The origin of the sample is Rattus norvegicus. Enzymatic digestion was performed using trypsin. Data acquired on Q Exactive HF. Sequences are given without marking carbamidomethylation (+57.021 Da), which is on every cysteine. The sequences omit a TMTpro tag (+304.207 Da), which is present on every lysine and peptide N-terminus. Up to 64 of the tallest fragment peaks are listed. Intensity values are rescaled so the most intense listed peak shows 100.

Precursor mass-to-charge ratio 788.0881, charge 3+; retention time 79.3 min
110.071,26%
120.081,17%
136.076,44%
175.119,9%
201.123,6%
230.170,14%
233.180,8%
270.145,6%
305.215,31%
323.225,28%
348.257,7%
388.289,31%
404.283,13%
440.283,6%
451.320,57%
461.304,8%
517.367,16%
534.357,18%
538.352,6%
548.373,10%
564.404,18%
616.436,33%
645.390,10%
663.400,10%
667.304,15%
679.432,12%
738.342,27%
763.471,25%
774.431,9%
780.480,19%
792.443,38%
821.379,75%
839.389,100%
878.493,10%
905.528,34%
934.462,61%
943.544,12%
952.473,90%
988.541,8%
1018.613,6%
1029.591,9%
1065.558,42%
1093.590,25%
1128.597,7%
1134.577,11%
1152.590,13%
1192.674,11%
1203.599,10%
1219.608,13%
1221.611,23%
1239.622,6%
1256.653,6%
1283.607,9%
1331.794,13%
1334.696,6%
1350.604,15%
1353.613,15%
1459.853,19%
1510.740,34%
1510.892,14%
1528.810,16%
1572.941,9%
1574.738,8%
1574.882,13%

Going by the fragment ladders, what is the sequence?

Precursor: m/z 788.0881; charge: 3+; neutral mass: 2361.242 Da.

Reading the y ions from the C-terminus, with water plus a proton (19.018) as the start:
y1 451.320: +432.302 = K(+304.21)
y2 564.404: +113.084 = L/I
y3 679.432: +115.028 = D
y4 780.480: +101.048 = T
y5 943.544: +163.064 = Y
Subtracting the last y ion from MH+: 1418.71 = an unread stretch

The b ions, taken from the N-terminus, build up from a proton (1.007):
b1 404.283: +403.276 = V with the terminal +304.21
b2 517.367: +113.084 = L/I
b3 616.436: +99.069 = V
b4 763.471: +147.035 = M(+15.99)
b ion 1093.590: +330.119 = an unread stretch
b ion 1256.653: +163.063 = Y

Across the two ladders, b 1256.653 to the complement of y 943.544: 163.06 = Y

Result: VLVM[+15.9949]<gap 330.119>YYYTDLK, incomplete where a mass is shown. Each L may be isoleucine.

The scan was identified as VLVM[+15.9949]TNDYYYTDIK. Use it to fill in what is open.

TND accounts for the 330.119 gap (calc. 330.118).
Total: 2361.242 Da calculated, 2361.242 Da from the precursor.

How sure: almost certain
Fragment ions: immonium Y (136.076), cleaved tag (305.215), b1 (404.283), y1 (451.320), b2 (517.367), y2 (564.404), b3 (616.436), y3 (679.432), b4 (763.471), y4 (780.480), y5 (943.544), b7-64 (1029.591), b7 (1093.590), b8-17 (1239.622), b8 (1256.653)